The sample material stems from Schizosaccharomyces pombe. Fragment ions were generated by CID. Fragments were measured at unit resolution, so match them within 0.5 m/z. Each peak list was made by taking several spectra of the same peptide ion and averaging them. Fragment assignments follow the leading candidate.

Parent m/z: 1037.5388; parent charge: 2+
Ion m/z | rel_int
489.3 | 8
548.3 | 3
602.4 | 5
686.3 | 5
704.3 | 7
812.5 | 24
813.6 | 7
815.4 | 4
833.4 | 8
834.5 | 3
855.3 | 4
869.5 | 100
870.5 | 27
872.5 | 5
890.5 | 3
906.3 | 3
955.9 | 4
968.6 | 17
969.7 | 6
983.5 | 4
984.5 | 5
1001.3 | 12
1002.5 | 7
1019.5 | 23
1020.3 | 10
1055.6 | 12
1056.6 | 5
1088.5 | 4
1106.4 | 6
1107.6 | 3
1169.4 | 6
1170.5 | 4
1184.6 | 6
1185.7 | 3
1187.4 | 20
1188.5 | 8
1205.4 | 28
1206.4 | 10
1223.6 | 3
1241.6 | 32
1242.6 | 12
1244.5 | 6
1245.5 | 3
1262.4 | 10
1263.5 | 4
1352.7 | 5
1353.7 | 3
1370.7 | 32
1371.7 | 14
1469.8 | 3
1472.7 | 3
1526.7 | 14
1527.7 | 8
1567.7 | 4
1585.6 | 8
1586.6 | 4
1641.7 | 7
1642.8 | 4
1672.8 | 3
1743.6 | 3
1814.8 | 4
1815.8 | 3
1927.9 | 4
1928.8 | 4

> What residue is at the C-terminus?
Lysine, i.e. K.

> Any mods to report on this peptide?
Negative.

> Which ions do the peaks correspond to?
ion	m/z
y(5)	489.3
y(6)	602.4
y(8)	812.5
y(9)	869.5
y(10)	968.6
y(11)	1055.6
y(12)	1184.6
y(13)	1241.6
y(14)	1370.7
y(15)	1469.8
y(16)	1526.7
y(17)	1641.7
b(5)	548.3
b(7)	704.3
b(8)	833.4
b(9)	890.5
b(10)	1019.5
b(11)	1106.4
b(12)	1205.4
b(13)	1262.4
b(15)	1472.7
b(16)	1585.6
b(17)	1672.8
b(19)	1814.8
b(20)	1927.9
y(13)-H2O	1223.6
y(14)-H2O	1352.7
b(7)-H2O	686.3
b(8)-H2O	815.4
b(10)-H2O	1001.3
b(11)-H2O	1088.5
b(12)-H2O	1187.4
b(13)-H2O	1244.5
b(16)-H2O	1567.7
y(8) isotope	813.6
b(8) isotope	834.5
y(9) isotope	870.5
y(10) isotope	969.7
y(11) isotope	1056.6
b(11) isotope	1107.6
y(12) isotope	1185.7
b(12)-H2O isotope	1188.5
b(12) isotope	1206.4
y(13) isotope	1242.6
b(13)-H2O isotope	1245.5
b(13) isotope	1263.5
y(14) isotope	1371.7
y(16) isotope	1527.7
b(16) isotope	1586.6
y(17) isotope	1642.8
b(19) isotope	1815.8
b(20) isotope	1928.8

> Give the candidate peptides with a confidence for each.
  GFDIDGVEGESVGPLLSAALK	near certain